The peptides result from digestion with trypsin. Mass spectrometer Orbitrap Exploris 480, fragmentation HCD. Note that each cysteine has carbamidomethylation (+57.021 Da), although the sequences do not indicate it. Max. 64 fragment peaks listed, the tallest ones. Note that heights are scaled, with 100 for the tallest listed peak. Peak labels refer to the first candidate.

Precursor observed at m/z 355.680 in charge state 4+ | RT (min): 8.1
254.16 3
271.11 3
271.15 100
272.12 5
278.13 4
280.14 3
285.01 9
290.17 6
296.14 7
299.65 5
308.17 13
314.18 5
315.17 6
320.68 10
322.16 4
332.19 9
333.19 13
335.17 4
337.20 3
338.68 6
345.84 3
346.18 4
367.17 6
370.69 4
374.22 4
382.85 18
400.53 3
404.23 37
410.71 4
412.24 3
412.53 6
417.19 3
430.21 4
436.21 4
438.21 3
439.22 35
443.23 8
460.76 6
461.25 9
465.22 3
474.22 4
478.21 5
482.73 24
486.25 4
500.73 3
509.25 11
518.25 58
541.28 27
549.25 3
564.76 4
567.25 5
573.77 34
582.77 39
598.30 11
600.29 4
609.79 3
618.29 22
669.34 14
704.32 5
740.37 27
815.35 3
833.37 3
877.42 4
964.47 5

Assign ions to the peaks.
- 272.12: int(AAE)
- 278.13: int(ASH-H2O)
- 280.14: int(HAA)
- 296.14: int(ASH)
- 299.65: y5^2+
- 314.18: y3-H2O
- 315.17: y3-NH3
- 322.16: y9^3+
- 332.19: y3
- 335.17: y6^2+
- 345.84: y10^3+
- 367.17: int(ASHA)
- 370.69: y7^2+
- 412.53: y12^3+
- 430.21: y8-H2O^2+
- 436.21: y13^3+
- 439.22: y8^2+
- 443.23: y4-H2O
- 474.22: y9-NH3^2+
- 482.73: y9^2+
- 509.25: y10-H2O^2+
- 518.25: y10^2+
- 573.77: y11-H2O^2+
- 582.77: y11^2+
- 598.30: y5
- 609.79: y12-NH3^2+
- 618.29: y12^2+
- 669.34: y6
- 740.37: y7
- 877.42: y8
- 964.47: y9

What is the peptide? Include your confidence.
- LAAEASHAAHEQGK (99%)

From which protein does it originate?
Thioredoxin domain-containing protein (HNV28_28560, A0A7Y4IMZ1), residues 331 to 344.

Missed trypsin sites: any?
Zero missed sites.

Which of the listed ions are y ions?
y3, y5, y6, y7, y8, y9, y10, y11, y12 and y13.

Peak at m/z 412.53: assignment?
The identity of the m/z 412.53 peak is y12^3+: the last 12 residues (AEASHAAHEQGK), charge 3+.